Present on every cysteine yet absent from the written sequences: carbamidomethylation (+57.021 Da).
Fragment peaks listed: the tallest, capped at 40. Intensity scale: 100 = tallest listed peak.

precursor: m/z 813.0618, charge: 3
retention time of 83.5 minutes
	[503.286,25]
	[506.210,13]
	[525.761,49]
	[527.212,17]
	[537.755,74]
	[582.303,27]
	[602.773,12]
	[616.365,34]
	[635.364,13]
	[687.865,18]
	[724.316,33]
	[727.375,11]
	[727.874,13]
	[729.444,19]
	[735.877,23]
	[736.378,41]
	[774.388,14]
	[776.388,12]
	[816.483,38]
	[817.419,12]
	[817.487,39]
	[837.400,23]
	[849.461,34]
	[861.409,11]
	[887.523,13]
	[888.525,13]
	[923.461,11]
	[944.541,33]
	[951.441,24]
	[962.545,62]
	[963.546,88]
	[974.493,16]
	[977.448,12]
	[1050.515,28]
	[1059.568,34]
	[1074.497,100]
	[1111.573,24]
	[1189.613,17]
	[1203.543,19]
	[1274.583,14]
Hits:
1. MTCLFAINVLAEPCGQEVTQR (high)
PTMs: only the fixed ones
Formula: C103H169N29O33S3
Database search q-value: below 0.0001
Stretches of unproven order: M1-L4, F5-A6, G15-E17, V18-R21
Peaks accounted for: 503.286 (y4), 817.419 (y7), 977.448 (y8), 1074.497 (y9), 537.755 (y9(2+)), 1203.543 (y10), 1274.583 (y11), 506.210 (b4), 724.316 (b6), 837.400 (b7), 951.441 (b8), 1050.515 (b9)

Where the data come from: In terms of species, the sample is from Adineta vaga. Conditions of this sample: material: whole animal soluble protein extract. The protein sample was treated with trypsin for digestion. The instrument was timsTOF Pro.